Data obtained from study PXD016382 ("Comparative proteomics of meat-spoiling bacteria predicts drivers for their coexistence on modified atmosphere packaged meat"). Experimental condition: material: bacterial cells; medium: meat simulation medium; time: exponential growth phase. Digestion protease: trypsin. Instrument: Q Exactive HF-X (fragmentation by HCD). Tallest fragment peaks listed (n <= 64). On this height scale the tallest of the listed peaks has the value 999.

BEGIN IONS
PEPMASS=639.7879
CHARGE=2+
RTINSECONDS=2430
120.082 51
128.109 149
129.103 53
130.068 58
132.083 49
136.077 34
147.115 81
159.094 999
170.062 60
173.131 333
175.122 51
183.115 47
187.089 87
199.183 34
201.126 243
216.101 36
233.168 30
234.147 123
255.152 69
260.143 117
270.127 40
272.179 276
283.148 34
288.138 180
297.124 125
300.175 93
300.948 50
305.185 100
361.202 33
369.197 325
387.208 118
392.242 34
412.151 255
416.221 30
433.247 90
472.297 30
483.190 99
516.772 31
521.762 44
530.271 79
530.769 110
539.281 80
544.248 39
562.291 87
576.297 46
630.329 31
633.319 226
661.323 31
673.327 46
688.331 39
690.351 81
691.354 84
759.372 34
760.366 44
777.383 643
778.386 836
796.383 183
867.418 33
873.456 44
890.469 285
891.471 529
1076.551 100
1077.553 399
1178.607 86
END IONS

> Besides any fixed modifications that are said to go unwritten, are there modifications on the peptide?
Yes, this peptide has cyclisation to pyroglutamate on the N-terminus.

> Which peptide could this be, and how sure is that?
(pyro)-QGQDAYGSQWR [0.99]

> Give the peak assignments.
y1 (175.122), y2 (361.202), y4 (576.297), y5 (633.319), y6 (796.383), y7 (867.418), b3 (297.124), b4 (412.151), b5 (483.190), imm. Y (136.077), imm. W (159.094)
Looks chimeric with: VTWLSQEQASK (2+), giving y1 (147.115), b2 (201.126), y2 (234.147), y3 (305.185), b3 (387.208), y4 (433.247), y5 (562.291), y6 (690.351), y7 (777.383), y8 (890.469), y9 (1076.551)